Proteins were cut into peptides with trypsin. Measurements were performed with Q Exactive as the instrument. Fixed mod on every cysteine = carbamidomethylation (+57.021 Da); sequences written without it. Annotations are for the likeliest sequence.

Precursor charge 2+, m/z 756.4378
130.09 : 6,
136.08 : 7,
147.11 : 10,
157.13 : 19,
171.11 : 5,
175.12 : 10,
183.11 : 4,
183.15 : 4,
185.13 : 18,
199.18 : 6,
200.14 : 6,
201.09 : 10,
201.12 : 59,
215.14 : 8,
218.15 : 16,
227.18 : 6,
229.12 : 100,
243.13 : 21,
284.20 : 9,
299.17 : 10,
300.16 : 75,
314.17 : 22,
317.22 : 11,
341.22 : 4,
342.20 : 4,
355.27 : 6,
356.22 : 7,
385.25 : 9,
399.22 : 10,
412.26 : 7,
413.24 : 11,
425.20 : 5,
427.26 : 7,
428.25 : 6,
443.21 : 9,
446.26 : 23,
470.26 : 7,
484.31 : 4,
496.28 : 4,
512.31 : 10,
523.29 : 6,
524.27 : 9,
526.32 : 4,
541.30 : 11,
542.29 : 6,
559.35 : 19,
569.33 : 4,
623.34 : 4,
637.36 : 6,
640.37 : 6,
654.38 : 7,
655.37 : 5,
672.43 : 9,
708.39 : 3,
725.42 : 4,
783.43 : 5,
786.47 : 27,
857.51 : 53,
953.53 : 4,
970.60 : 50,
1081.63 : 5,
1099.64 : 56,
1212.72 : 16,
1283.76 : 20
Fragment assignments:
y1 +K	147.11
y2 +A	218.15
y3 +V	317.22
y4 +E	446.26
y5 +I	559.35
y6 +L	672.43
y7 +N	786.47
y8 +A	857.51
y9 +L	970.60
y10 +E	1099.64
y11 +L	1212.72
y12 +A	1283.76
b2 +VE	229.12
b3 +A	300.16
b4 +L	413.24
b5 +E	542.29
b9	953.53
y1-NH3	130.09
y2-H2O	200.14
y4-H2O	428.25
y10-H2O	1081.63
b5-H2O	524.27
b6-H2O	637.36
b7-H2O	708.39
a2	201.12
a4	385.25
int(AL-CO)	157.13
int(VA)	171.11
int(AL)	185.13
int(LI-CO)	199.18
int(EA)	201.09
int(LE-CO)	215.14
int(LI)	227.18
int(LE)	243.13
int(LAN)	299.17
int(EAL)	314.17
int(NLI)	341.22
int(IEV)	342.20
int(LEL)	356.22
int(LANL)	412.26
int(ALEL)	427.26
int(EALE)	443.21
int(NLIE)	470.26
Call: VEALELANLIEVAK
Estimated confidence: 99%
Modified residues: none; Calculated mass: 1510.8607 Da; Explained intensity: 86%; Backbone bonds with an ion: 12 of 13; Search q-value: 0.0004; Precursor neutral mass: 1510.861 Da; Stretches of unproven order: V1-E2